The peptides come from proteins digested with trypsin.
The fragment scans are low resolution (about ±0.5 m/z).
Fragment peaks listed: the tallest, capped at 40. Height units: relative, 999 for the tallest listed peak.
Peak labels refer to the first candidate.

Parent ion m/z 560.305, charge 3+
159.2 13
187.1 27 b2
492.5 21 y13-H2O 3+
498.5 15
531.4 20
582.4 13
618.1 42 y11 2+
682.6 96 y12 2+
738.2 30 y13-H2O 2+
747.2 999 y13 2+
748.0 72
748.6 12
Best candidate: SVEEALNILSFSNKK
Confidence: 90%
Modified residues: none | Formula: C74H123N19O25 | Calculated mass: 1677.8938 Da | Intensity explained: 89% | Measured neutral mass: 1677.893 Da